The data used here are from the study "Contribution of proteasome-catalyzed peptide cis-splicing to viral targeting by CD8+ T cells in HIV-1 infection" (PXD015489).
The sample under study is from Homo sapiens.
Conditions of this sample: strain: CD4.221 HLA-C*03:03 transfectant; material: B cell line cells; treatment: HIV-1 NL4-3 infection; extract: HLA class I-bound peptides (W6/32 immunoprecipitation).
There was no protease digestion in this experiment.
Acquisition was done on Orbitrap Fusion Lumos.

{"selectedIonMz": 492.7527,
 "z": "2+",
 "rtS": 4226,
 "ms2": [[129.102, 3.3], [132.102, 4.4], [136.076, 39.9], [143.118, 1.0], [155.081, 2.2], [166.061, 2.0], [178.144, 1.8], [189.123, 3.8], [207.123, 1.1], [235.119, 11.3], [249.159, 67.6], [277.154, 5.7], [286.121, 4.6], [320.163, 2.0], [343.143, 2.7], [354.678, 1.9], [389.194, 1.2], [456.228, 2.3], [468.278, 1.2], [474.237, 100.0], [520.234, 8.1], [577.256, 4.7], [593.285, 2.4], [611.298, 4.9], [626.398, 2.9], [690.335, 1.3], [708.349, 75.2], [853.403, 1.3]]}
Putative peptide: YIPHPGMGL
Estimated confidence: high, 99%
Modified residues: none
Theoretical neutral mass: 983.4899 Da
Cleavages seen: 6 of 8
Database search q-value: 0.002
Organism: Homo sapiens
Neutral mass: 983.491 Da
Residues the ladder does not order: Y1-I2, P5-G6
Assignments:
- 132.10: y1+
- 189.12: y2+
- 320.16: y3+
- 474.24: y5+
- 611.30: y6+
- 708.35: y7+
- 354.68: y7++
- 277.15: b2+
- 853.40: b8+
- 249.16: a2+
- 155.08: internal PG
- 207.12: internal PH-CO
- 235.12: internal PH
- 286.12: internal PGM
- 343.14: internal PGMG
- 389.19: internal PHPG
- 520.23: internal PHPGM
- 577.26: internal PHPGMG
- 136.08: immonium Y